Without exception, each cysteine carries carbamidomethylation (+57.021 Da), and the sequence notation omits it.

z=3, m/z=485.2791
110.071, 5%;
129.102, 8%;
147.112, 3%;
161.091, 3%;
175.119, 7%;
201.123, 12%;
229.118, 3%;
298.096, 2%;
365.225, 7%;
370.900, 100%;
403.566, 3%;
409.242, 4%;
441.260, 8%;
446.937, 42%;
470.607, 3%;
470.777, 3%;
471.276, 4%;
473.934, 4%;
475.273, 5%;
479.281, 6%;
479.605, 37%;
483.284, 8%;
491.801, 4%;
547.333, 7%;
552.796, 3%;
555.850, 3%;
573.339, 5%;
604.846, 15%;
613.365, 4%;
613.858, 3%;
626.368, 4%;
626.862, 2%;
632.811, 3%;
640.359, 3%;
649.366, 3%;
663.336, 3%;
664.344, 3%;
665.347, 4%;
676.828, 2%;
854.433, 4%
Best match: DLDKPRRSPTLR
Match probability: 99%
Modified residues: none
Formula: C61H108N22O19
Explained intensity: 79%
Bonds covered: 7 of 11
Order taken from the database: P5-R6, S8-L11
What each peak is: y1 at 175.12, y5 at 573.34, y6++ at 365.23, y8++ at 491.80, y9++ at 555.85, y9+++ at 370.90, y10++ at 613.37, y10+++ at 409.24, y11+++ at 446.94, b2 at 229.12, b7++ at 441.26, b11++ at 640.36, y8-NH3++ at 483.28, y9-NH3++ at 547.33, y10-NH3++ at 604.85, a2 at 201.12, prec-H2O+++ at 479.28, prec-NH3+++ at 479.61

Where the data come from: Recorded for this sample: run type: standard. Peptides were fragmented with HCD. The peptides are synthetic standards.